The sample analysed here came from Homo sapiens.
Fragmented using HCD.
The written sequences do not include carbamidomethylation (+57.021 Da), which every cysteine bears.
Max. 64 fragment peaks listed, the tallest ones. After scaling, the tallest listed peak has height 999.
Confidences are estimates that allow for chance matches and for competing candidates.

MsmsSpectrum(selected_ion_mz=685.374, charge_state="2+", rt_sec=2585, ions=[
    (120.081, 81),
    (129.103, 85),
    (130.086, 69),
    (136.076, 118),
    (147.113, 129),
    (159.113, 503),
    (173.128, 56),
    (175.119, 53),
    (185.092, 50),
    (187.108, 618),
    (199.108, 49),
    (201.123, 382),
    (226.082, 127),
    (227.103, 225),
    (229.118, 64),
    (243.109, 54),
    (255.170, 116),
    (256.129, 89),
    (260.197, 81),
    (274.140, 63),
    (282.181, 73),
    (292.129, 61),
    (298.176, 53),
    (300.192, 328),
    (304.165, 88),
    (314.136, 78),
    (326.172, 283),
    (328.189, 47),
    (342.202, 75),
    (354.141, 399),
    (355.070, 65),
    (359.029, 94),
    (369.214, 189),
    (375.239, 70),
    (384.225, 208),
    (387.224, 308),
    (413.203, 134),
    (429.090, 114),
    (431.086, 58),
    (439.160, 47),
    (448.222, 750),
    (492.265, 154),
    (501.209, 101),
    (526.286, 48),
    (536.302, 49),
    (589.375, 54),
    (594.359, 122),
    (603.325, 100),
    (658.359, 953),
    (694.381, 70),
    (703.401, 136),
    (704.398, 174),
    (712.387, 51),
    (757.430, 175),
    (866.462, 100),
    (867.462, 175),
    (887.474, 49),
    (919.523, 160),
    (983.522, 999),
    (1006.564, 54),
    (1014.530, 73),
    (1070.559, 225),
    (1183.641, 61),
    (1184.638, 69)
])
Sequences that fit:
1) SVLSPEVPLPGM(+15.99)K, probability 99%
Modified residues: oxidation on M12
Theoretical neutral mass: 1368.7323 Da
Matched intensity: 72%
Source protein: Dedicator of cytokinesis protein 7 (DOCK7, Q96N67)
Position in protein: 699-711
Protein's organism: Homo sapiens
Precursor neutral mass: 1368.733 Da
Peak assignments:
- y(1), 147.113
- y(4), 448.222
- y(6), 658.359
- y(7), 757.430
- y(9), 983.522
- y(9)^2, 492.265
- y(10), 1070.559
- y(11), 1183.641
- b(2), 187.108
- b(3), 300.192
- b(4), 387.224
- b(7), 712.387
- y(1)-H2O, 129.103
- y(1)-NH3, 130.086
- y(4)-CH4SO, 384.225
- y(6)-CH4SO, 594.359
- y(9)-CH4SO, 919.523
- b(3)-H2O, 282.181
- b(4)-H2O, 369.214
- b(7)-H2O, 694.381
- a(2), 159.113
- internal LS-CO, 173.128
- internal SP, 185.092
- internal PE-CO, 199.108
- internal LS, 201.123
- internal PE, 227.103
- internal EV, 229.118
- internal LSP, 298.176
- internal SPE, 314.136
- internal PEV, 326.172
- internal SPEV, 413.203
- y(11) 13C, 1184.638